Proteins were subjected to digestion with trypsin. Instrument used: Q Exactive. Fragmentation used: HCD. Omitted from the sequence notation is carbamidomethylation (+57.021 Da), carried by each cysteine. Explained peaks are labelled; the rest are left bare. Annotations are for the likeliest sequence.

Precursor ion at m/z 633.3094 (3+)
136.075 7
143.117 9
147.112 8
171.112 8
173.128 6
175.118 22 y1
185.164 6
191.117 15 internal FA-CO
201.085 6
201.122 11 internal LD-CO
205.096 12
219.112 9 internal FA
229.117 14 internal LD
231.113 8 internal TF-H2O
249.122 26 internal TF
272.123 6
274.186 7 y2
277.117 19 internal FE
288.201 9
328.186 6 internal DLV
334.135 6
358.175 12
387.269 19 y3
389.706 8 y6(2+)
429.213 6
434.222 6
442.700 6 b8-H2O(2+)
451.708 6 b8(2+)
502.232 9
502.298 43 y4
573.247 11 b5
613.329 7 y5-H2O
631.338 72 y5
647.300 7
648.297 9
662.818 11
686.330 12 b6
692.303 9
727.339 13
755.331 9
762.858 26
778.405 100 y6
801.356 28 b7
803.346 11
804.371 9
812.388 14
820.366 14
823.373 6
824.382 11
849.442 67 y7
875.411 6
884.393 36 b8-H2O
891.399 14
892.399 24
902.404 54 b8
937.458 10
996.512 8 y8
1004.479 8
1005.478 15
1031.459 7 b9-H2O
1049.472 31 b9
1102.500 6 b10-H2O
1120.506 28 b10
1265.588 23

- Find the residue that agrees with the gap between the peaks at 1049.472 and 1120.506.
  A gap of 71.034 fits alanine (A), residue mass 71.037.

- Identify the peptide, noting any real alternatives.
  KGEEELDTFAFEDLVR
Assignment confidence: firm

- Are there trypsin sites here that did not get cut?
  missed=1; after K1.

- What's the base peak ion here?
  Ion y6 is the peak at m/z 778.405: the last 6 residues (FEDLVR), charge 1+.

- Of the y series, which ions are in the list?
  y1, y2, y3, y4, y5, y6, y7 and y8.

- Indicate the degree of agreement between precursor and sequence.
  The error is -2.2 ppm, given a calculated m/z of 633.3108.